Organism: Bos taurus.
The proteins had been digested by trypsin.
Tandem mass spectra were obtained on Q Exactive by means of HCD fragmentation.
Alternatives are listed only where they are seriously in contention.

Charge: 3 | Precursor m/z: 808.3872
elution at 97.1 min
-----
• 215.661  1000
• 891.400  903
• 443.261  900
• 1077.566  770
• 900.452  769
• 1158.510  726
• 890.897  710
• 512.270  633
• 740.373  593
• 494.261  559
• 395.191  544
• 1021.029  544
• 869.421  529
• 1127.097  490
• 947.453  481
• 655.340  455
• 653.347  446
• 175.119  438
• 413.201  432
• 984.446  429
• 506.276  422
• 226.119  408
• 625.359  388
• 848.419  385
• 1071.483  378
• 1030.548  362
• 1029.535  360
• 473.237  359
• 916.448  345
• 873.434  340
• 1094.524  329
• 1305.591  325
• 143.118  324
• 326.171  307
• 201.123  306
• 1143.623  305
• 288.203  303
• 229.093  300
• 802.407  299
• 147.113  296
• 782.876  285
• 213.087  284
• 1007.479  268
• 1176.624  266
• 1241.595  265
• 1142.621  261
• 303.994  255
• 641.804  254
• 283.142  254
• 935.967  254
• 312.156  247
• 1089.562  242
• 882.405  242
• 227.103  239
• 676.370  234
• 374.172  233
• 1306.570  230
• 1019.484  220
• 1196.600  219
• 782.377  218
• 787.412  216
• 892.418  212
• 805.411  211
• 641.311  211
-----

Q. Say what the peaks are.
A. y1 at 175.119; y2 at 288.203; y4 at 506.276; y5 at 653.347; y6 at 740.373; y7 at 869.421; y8 at 984.446; y9 at 1071.483; y10 at 1158.510; y11 at 1305.591; y16^2+ at 890.897; y9-64 at 1007.479; b2-18 at 213.087; b3-18 at 312.156; b4-18 at 413.201; b5-18 at 512.270; b6-18 at 625.359; int. PGA at 226.119; y16^2+ iso1 at 891.400

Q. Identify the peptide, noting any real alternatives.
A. ETVTVLPGASYFSSDESFAM(+15.99)IR (confident)
Apparently also in the isolation window: FPEVIINFPDPAQK, charge 2, m/z 807.93; its peaks: y1 at 147.113; b3 at 374.172; y4 at 443.261; b4 at 473.237; y6 at 655.340; y7 at 802.407; y8 at 916.448; y9 at 1029.535; y10 at 1142.621